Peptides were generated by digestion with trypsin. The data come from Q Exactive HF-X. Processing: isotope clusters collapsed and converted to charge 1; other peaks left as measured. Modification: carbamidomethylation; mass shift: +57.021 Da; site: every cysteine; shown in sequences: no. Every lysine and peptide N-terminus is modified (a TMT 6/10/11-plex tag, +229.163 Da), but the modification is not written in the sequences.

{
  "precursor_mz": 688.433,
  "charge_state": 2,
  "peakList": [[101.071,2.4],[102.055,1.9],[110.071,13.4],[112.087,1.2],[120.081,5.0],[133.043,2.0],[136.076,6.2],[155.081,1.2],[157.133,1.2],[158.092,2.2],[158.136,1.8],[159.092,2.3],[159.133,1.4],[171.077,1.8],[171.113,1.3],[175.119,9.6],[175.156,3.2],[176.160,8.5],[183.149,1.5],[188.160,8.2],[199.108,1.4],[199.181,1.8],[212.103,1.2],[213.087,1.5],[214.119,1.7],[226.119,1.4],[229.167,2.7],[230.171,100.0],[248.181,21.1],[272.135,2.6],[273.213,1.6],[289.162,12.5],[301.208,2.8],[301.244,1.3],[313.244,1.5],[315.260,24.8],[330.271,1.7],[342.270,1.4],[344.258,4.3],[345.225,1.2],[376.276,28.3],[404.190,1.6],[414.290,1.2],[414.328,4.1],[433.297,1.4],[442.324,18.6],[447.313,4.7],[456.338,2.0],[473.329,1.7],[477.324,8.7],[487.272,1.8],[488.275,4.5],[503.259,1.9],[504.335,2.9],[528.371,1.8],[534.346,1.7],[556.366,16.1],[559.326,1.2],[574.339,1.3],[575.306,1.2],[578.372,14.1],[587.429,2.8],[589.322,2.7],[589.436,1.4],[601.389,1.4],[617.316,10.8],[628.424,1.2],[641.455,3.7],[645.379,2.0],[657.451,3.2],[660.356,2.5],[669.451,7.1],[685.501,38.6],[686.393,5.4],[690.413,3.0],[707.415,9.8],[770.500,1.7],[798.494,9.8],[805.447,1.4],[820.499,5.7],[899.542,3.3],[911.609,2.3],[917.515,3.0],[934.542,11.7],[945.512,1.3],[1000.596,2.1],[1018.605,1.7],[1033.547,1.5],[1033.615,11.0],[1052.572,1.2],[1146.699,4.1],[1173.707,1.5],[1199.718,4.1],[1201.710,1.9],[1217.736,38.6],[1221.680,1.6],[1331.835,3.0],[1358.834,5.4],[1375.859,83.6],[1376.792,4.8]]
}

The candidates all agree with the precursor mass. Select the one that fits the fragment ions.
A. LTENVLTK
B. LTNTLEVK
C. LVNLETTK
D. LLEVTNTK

C.

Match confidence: confident
Labelled peaks:
mz,ion
230.17,whole tag
1375.86,p
376.28,y1
315.26,a1
442.32,b2
556.37,b3
578.37,y3
934.54,y6
1033.62,y7
707.42,y4
798.49,b5
477.32,y2
669.45,b4
820.50,y5
414.33,a2
641.46,a4
899.54,b6
917.52,y6-NH3
1000.60,b7
102.06,immonium E
528.37,a3
770.50,a5